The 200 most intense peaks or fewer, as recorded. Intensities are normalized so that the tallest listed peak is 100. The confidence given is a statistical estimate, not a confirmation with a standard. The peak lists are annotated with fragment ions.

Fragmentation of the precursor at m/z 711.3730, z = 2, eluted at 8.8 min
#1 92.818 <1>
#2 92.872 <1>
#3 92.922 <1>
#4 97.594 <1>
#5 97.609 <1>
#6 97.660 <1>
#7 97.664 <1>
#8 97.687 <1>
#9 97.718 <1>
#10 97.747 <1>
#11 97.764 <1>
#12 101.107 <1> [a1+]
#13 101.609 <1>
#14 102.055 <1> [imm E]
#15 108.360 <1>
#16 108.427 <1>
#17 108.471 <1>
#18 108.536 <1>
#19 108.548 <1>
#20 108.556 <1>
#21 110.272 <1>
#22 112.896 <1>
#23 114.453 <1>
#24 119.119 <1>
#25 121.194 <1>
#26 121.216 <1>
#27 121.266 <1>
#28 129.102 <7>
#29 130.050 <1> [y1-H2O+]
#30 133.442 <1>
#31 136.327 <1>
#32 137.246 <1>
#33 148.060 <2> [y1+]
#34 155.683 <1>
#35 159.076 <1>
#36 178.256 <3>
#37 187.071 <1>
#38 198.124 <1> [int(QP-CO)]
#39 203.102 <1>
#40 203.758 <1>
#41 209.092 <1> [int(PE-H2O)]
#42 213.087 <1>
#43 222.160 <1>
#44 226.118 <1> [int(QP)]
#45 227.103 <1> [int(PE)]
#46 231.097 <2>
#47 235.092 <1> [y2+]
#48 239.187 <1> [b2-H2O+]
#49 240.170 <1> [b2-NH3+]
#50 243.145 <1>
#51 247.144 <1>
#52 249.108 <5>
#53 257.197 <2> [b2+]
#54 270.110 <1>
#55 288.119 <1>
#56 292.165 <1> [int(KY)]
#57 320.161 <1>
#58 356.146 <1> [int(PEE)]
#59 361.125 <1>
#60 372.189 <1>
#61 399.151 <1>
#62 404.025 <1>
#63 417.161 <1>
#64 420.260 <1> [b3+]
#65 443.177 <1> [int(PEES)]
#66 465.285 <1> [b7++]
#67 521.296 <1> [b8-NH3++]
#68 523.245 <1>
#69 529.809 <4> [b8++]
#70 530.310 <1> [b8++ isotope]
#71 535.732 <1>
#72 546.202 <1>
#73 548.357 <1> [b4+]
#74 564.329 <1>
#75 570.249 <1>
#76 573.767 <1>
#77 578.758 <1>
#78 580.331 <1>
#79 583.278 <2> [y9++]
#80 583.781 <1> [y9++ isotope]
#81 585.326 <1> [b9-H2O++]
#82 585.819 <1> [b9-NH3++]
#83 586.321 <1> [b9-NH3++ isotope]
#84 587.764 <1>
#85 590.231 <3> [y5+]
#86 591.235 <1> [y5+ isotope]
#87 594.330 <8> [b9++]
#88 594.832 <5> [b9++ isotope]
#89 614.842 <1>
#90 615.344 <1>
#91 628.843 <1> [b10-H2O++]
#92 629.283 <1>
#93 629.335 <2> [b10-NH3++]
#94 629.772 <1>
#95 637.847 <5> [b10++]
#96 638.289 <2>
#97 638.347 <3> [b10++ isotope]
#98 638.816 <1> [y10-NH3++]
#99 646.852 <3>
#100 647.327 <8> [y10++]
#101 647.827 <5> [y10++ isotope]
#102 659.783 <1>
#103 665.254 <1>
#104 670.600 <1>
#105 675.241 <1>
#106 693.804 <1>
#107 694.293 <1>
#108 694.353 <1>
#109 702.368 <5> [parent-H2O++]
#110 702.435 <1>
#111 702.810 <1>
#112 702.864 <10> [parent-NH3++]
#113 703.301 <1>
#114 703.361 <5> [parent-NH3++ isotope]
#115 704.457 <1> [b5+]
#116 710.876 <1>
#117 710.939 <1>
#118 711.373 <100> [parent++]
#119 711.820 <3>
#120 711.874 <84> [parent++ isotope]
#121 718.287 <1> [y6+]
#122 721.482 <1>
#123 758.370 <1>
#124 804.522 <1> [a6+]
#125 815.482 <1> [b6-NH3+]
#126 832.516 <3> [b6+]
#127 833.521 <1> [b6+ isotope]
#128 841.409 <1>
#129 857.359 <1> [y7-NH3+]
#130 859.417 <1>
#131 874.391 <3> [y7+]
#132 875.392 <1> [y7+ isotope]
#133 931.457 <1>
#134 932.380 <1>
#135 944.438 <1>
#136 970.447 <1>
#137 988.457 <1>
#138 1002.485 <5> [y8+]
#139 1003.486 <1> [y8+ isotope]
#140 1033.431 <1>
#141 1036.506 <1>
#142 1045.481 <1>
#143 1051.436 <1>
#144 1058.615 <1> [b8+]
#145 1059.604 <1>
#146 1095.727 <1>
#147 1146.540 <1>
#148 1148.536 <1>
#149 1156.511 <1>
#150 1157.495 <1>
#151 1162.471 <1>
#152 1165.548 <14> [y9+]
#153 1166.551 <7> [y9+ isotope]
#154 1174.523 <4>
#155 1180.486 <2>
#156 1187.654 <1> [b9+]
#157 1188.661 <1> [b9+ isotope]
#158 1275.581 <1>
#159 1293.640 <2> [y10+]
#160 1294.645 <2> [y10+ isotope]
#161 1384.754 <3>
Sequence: KKYKRQPEESE (prob. 99%)
PTMs: none; Molecular formula: C61H100N18O21; Intensity explained: 80%; Backbone bonds with an ion: 10 of 10; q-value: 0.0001; Stretches of unproven order: none

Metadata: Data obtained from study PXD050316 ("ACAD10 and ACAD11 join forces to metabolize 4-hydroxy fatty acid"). The sample derives from Homo sapiens. Digest: Glu-C. Tandem mass spectra were obtained on Orbitrap Fusion Lumos by means of HCD fragmentation.